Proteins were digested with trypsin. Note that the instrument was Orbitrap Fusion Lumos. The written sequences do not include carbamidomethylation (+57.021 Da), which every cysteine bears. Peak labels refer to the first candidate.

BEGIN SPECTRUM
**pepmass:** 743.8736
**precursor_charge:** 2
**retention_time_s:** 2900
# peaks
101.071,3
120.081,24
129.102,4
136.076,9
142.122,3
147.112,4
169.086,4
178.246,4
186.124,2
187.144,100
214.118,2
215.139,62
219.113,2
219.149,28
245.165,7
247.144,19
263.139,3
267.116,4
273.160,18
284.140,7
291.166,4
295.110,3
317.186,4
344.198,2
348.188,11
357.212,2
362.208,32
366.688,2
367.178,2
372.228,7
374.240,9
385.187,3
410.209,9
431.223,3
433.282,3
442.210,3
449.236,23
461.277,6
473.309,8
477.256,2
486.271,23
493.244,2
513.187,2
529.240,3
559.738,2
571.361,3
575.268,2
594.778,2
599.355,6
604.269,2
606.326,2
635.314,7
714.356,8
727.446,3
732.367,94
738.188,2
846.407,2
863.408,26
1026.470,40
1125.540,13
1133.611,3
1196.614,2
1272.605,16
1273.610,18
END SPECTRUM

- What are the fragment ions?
  - 187.14: a2
- 732.37: y7
- 215.14: b2
- 1026.47: y9
- 362.21: b3
- 219.15: int FV-CO
- 863.41: y8
- 120.08: imm F
- 449.24: y5
- 247.14: int FV
- 1273.61: y11 M+1
- 1272.61: y11
- 1125.54: y10
- 348.19: y4
- 136.08: imm Y
- 410.21: int FVY
- 714.36: y7-H2O
- 635.31: y6
- 284.14: int PW
- 461.28: b4
- 129.10: y1-H2O
- 291.17: y3
- 147.11: y1
- 267.12: int YM-CO
- 385.19: int PWT
- 263.14: int VY
- 433.28: a4
- 529.24: int PWTGS
- 442.21: int PWTG
- 431.22: y5-H2O
- 295.11: int YM
- 606.33: b5-H2O
- 366.69: y7²⁺
- 344.20: b3-H2O
- 186.12: y2-H2O
- 367.18: int PWT-H2O

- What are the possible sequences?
  1) TIFVYMPWTGSGK 0.99

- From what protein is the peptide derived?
  Clostripain family protein (CTM46_02025, A0A2D3LIA1), residues 44 to 56 (shared; other genes: 1).